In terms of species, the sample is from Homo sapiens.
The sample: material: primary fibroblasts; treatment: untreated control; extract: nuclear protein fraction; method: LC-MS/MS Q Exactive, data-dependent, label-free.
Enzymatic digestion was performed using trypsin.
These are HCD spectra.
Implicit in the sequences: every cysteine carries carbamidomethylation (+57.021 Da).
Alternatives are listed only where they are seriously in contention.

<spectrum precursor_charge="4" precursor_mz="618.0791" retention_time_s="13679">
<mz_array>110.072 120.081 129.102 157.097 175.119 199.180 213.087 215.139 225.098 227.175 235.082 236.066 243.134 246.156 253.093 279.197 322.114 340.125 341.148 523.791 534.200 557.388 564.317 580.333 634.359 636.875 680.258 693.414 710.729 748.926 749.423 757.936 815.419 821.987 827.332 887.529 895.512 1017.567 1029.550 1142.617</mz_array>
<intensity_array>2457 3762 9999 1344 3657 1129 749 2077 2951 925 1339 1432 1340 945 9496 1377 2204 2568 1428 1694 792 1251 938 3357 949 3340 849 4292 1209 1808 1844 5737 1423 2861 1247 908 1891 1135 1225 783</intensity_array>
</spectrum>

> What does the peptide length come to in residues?
It has 20 residues.

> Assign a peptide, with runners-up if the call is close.
DHSPDQFKELILTLCDLIRR, probability 99%

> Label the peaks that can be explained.
y1 175.119; y4 557.388; y4++ 279.197; y8++ 523.791; y9++ 580.333; y10++ 636.875; y11++ 693.414; y12++ 757.936; y13++ 821.987; y14++ 895.512; y17+++ 710.729; b2 253.093; b3 340.125; b6 680.258; b7 827.332; y6-NH3 815.419; y8-NH3 1029.550; y12-H2O++ 748.926; y12-NH3++ 749.423; b2-H2O 235.082; b3-H2O 322.114; b5-H2O 534.200; a2 225.098; LI-CO internal 199.180; PD internal 213.087; LT internal 215.139; LI internal 227.175; EL internal 243.134; Imm-H 110.072; Imm-F 120.081

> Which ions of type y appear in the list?
y1, y4, y8, y9, y10, y11, y12, y13, y14 and y17.

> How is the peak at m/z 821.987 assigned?
The identity of the m/z 821.987 peak is y13++: the last 13 residues (KELILTLCDLIRR), charge 2+.

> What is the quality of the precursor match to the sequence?
Since the calculated m/z is 618.0784, the error works out to +1.1 ppm.

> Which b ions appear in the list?
b2, b3, b6 and b7.